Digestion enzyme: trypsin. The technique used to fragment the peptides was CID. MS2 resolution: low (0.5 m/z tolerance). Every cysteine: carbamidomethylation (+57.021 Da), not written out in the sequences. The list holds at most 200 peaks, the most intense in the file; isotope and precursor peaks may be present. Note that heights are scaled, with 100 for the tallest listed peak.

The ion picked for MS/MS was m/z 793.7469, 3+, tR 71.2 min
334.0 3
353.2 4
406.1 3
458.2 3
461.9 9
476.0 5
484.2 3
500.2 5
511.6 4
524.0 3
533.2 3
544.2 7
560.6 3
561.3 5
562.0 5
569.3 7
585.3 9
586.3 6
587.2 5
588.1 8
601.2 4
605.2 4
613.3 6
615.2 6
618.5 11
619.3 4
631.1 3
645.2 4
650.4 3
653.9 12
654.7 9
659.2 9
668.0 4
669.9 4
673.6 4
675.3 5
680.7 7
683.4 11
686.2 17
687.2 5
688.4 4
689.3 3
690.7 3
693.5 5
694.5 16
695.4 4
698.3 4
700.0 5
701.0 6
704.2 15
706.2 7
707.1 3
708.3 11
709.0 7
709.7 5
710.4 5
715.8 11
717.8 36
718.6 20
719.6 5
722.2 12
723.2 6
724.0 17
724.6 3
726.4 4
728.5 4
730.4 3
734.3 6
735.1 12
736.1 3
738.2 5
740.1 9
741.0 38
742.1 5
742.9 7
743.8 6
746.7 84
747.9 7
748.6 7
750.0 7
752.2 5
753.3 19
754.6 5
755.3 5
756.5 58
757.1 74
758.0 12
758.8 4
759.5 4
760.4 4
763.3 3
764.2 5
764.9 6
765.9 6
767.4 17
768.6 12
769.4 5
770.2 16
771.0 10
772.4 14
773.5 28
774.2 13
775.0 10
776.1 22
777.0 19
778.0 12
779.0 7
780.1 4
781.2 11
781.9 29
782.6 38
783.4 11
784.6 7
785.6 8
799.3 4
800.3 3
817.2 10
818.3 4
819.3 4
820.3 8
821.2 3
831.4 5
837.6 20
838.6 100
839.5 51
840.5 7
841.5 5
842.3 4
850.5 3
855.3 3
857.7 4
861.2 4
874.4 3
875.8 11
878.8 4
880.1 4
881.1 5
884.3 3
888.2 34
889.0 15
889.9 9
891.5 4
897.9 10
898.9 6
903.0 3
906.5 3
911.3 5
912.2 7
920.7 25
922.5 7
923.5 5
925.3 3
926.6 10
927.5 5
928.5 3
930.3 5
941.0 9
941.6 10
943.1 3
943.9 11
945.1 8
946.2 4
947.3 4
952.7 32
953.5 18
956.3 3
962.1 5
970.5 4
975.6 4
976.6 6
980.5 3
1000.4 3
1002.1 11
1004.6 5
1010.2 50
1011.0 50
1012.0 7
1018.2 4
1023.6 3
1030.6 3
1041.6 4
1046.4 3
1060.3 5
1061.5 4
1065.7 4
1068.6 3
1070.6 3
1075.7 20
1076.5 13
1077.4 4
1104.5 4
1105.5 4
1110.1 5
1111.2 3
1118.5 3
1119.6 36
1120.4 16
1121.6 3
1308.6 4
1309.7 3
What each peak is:
y5 585.3
y6 +H 722.2
y8²⁺ +SL 461.9
y11²⁺ +DVV 618.5
y12²⁺ +A 653.9
y13²⁺ +Q 717.8
y14²⁺ +Q 781.9
y15²⁺ +L 838.6
y16²⁺ +V 888.2
y17²⁺ +E 952.7
y18²⁺ +D 1010.2
y19²⁺ +M 1075.7
y20²⁺ +S 1119.6
y20³⁺ 746.7
y21³⁺ +A 770.2
b6 605.2
b7 +V 704.2
b8 +L 817.2
b17²⁺ 897.9
b7-H2O 686.2
b7-H2O isotope 687.2
y6 isotope 723.2
b8 isotope 818.3
Suggested sequence: AASMDEVLQQADVVSLHPILDK
Estimated confidence: very strong
Modified residues: none
Molecular formula: C103H171N27O35S
Monoisotopic mass: 2378.2152 Da
Bonds covered: 14 of 21
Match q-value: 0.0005
Order not shown by the fragments: D12-V14, S15-L16, P18-K22